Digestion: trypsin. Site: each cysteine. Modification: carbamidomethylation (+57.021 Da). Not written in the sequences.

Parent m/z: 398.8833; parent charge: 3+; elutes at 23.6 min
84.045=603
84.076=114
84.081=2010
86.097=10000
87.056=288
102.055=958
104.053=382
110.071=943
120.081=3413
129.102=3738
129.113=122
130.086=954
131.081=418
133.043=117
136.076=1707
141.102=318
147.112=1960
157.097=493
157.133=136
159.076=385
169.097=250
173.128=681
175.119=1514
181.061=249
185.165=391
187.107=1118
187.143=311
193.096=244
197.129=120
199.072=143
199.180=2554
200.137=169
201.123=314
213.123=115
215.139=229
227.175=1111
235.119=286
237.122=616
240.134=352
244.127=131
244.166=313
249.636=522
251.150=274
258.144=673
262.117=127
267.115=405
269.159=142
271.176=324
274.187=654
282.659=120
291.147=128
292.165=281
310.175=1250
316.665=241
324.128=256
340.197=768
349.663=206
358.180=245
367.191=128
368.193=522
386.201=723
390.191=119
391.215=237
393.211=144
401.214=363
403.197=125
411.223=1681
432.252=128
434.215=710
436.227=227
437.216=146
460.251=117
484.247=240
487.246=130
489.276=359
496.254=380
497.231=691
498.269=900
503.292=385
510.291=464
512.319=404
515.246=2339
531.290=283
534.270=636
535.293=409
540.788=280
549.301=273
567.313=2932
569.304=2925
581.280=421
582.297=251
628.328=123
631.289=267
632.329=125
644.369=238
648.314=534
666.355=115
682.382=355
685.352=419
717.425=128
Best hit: KAADELGVTYK
How sure: near certain, 99%
Other possibilities: -
Modifications: none
Mass error: -0.9 ppm
Share of listed intensity explained: 51%
Bond coverage: 9 of 10
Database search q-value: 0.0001
Neutral mass: 1193.628 Da
Order not shown by the fragments: K1-A2
Marked peaks: L/I immonium (86.097), y1-18 (129.102), y5 (567.313), b5 (515.246), K-17 immonium (84.081), y1 (147.112), Y immonium (136.076), y3 (411.223), y2 (310.175), E immonium (102.055), y1-17 (130.086), b4 (386.201), b5-18 (497.231), internal-GVT (258.144), E-18 immonium (84.045), b4-18 (368.193), y4 (510.291), b7 (685.352), internal-GVT-18 (240.134), b3 (271.176), y2-18 (292.165), y5-18 (549.301), b2 (200.137), p-17^3 (393.211), b6 (628.328)